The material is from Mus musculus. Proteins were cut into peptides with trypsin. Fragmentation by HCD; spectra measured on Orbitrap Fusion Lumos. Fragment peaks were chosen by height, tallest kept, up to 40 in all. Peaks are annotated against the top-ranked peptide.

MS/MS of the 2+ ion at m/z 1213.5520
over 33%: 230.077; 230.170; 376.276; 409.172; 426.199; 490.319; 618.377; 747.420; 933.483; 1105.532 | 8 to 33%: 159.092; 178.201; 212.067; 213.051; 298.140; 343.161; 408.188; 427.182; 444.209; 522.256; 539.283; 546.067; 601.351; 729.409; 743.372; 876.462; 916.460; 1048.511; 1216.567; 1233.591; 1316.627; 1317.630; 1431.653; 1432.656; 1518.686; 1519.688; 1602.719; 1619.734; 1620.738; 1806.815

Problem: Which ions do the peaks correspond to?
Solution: 159.09 imm. W; 212.07 b2-H2O; 213.05 b2-NH3; 230.08 b2; 230.17 intact tag; 343.16 b3; 376.28 y1; 426.20 b4-H2O; 427.18 b4-NH3; 444.21 b4; 490.32 y2; 539.28 b5-H2O; 601.35 y3-NH3; 618.38 y3; 729.41 y4-H2O; 743.37 b6; 747.42 y4; 876.46 y5; 916.46 y6-NH3; 933.48 y6; 1048.51 y7; 1105.53 y8; 1216.57 y9-NH3; 1233.59 y9; 1316.63 y10-CH4SO; 1317.63 y10-CH4SO M+1; 1431.65 y11-CH4SO; 1432.66 y11-CH4SO M+1; 1518.69 y12-CH4SO; 1519.69 y12-CH4SO M+1; 1619.73 y13-CH4SO; 1620.74 y13-CH4SO M+1

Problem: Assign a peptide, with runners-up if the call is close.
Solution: DNLTLWTSDM(+15.99)QGDGEEQNK(+229.16)
Estimated probability: 99%
Could also be: -